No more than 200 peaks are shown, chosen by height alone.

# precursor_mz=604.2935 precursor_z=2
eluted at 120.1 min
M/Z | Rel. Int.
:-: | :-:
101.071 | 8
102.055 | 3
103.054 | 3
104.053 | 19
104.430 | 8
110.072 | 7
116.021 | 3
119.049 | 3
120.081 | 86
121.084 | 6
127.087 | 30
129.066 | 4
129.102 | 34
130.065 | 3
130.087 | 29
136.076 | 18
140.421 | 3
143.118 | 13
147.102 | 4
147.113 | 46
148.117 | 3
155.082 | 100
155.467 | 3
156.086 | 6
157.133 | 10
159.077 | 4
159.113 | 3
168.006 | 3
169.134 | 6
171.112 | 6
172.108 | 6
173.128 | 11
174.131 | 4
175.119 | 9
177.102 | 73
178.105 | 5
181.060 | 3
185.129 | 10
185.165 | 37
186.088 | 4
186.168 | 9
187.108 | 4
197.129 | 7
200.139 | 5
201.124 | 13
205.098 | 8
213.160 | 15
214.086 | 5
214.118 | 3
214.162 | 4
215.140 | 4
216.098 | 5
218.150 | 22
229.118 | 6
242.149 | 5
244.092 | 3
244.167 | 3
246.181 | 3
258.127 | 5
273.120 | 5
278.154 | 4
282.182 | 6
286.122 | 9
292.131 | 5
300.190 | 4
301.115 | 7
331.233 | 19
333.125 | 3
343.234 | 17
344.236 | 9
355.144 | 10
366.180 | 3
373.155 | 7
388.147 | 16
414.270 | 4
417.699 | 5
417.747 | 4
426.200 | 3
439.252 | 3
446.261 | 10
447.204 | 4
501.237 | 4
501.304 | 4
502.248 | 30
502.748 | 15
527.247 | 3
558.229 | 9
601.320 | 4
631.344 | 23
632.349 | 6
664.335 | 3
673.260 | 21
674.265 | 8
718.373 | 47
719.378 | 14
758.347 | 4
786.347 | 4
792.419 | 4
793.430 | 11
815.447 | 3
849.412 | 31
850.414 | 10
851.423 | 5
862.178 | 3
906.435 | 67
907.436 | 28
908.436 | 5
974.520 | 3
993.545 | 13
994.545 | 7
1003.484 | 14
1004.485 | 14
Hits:
  GFPGMSGQDLAK 0.99
PTMs: none | Theoretical neutral mass: 1206.5703 Da | Intensity explained: 69% | Protein: Carbamoyl phosphate synthase small chain (carA, A0ABR4R9T1)
Fragment matches:
m/z 147.113: y1
m/z 218.150: y2
m/z 331.233: y3
m/z 446.261: y4
m/z 631.344: y6
m/z 718.373: y7
m/z 849.412: y8
m/z 906.435: y9
m/z 1003.484: y10
m/z 502.248: y10^2+
m/z 205.098: b2
m/z 129.102: y1-18
m/z 130.087: y1-17
m/z 200.139: y2-18
m/z 201.124: y2-17
m/z 177.102: a2
m/z 127.087: PG-28 internal
m/z 155.082: PG internal
m/z 157.133: LA-28 internal
m/z 185.129: LA internal
m/z 186.088: GQ internal
m/z 216.098: QD-28 internal
m/z 229.118: DL internal
m/z 244.092: QD internal
m/z 273.120: SGQ internal
m/z 286.122: PGM internal
m/z 301.115: GQD internal
m/z 333.125: GMSG internal
m/z 373.155: PGMS internal
m/z 388.147: SGQD internal
m/z 101.071: Q immonium
m/z 104.053: M immonium
m/z 120.081: F immonium
m/z 121.084: F immonium 13C
m/z 148.117: y1 13C
m/z 156.086: PG internal 13C
m/z 178.105: a2 13C
m/z 502.748: y10^2+ 13C
m/z 632.349: y6 13C
m/z 719.378: y7 13C
m/z 850.414: y8 13C
m/z 851.423: y8 13C2
m/z 907.436: y9 13C
m/z 908.436: y9 13C2
m/z 1004.485: y10 13C
Likely also present: LVSIYQSAPVK (2+, m/z 602.85): b2 213.160, y2 246.181, b3 300.190, y3 343.234, y4 414.270, y5 501.304

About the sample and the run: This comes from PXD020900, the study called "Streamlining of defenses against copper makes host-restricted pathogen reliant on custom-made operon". Sample source (organism): Bordetella bronchiseptica. Sample conditions: material: cells; medium: Stainer-Scholte medium. Proteolytic enzyme: trypsin. The experiment used Q Exactive as its mass spectrometer.